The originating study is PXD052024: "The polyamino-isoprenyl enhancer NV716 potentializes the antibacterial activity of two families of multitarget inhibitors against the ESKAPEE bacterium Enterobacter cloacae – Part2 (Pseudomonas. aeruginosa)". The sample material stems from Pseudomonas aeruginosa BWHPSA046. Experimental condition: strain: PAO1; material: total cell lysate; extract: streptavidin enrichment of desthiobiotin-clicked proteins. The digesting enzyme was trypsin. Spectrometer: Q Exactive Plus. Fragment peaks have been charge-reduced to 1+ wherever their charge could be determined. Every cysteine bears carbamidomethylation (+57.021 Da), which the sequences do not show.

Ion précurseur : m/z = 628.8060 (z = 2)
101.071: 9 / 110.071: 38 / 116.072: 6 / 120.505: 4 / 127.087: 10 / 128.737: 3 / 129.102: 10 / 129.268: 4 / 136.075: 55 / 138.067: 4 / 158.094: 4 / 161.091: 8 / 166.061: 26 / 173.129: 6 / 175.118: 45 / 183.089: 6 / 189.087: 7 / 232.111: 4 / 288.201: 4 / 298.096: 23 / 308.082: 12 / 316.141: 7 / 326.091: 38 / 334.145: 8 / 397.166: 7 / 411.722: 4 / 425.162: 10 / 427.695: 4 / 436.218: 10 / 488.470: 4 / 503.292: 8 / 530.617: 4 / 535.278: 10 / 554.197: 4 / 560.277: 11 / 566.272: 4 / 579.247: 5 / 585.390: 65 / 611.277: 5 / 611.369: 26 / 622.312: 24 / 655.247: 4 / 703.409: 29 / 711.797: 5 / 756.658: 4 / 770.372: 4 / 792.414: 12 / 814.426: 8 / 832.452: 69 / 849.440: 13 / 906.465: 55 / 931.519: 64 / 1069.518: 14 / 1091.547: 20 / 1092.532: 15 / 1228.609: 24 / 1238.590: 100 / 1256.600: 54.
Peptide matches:
1. [Formyl]-HCVETVNTIR | 85%
2. another sequence or form | 15%
Mods: formylation on the N-terminus | Matched intensity: 45% | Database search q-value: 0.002 | Protein's organism: Pseudomonas aeruginosa
Fragment matches: 832.452 [y7], 931.519 [y8], 1256.600 [prec], 175.118 [y1], 326.091 [b2], 110.071 [imm H], 703.409 [y6], 166.061 [b1], 298.096 [a2], 1091.547 [y9], 308.082 [b2-H2O], 425.162 [b3], 503.292 [y4], 397.166 [a3], 554.197 [b4], 655.247 [b5], 288.201 [y2], 138.067 [a1], 158.094 [y1-NH3]